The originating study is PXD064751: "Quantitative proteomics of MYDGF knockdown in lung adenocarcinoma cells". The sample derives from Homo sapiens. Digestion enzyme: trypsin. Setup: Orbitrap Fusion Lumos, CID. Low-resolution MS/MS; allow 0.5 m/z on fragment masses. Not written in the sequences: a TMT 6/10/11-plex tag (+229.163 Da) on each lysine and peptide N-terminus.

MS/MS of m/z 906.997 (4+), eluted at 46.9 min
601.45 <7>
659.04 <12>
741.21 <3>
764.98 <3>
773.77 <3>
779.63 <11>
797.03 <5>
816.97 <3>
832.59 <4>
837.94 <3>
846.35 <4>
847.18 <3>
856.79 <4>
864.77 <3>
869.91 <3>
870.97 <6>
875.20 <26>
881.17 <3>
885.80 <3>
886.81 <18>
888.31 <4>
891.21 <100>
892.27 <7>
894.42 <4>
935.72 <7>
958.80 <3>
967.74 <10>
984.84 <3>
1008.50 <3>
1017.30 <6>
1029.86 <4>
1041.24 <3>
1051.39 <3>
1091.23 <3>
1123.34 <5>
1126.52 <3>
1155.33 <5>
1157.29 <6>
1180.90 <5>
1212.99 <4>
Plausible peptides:
1. RLFAQLAGDDM(+15.99)EVSATELM(+15.99)NILNKVVTR | 90%
Elemental formula: C151[13C]8H268N40[15N]2O49S2; Explained intensity: 11%; Protein's organism: Homo sapiens; Measured neutral mass: 3623.959 Da; Residues the ladder does not order: R1-D10, M11-E12, S14-R28
Peak annotations:
- b10(2+), 659.04
- y15(2+), 967.74
- y16(2+), 1017.30
- y18(2+), 1155.33